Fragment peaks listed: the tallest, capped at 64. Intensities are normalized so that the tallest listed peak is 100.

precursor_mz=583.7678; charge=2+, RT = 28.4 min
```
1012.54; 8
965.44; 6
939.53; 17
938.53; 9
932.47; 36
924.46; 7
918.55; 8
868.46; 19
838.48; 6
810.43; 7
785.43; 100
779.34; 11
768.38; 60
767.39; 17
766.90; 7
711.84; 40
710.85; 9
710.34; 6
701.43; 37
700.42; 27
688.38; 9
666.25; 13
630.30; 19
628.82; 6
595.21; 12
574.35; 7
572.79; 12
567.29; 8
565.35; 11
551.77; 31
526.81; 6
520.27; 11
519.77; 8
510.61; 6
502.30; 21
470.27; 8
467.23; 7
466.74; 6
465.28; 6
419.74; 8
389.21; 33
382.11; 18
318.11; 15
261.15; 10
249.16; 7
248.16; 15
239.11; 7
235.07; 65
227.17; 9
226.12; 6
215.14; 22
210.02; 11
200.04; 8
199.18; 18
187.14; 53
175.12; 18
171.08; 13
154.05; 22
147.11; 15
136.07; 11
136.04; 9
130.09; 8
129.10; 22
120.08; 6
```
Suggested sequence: SM[Oxidation]M[Oxidation]PWIGANK, probability 99%
Modified residues: oxidation on M2 and oxidation on M3; Monoisotopic mass: 1165.5260 Da; Precursor error: -4.2 ppm; Bonds covered: 7 of 9; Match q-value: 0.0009; Residues whose order the peaks leave open: S1-M2, G7-A8
Explained peaks: 129.10 -> y1-H2O, 130.09 -> y1-NH3, 147.11 -> y1, 171.08 -> b2-CH4SO, 235.07 -> b2, 261.15 -> y2, 318.11 -> b3-CH4SO, 382.11 -> b3, 389.21 -> y4, 466.74 -> y8^2, 467.23 -> y8^2 13C, 502.30 -> y5, 551.77 -> precursor-CH4SO^2, 688.38 -> y6, 785.43 -> y7, 868.46 -> y8-CH4SO, 932.47 -> y8

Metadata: The proteins had been digested by trypsin. How were the spectra acquired? On LTQ Orbitrap Elite, using HCD.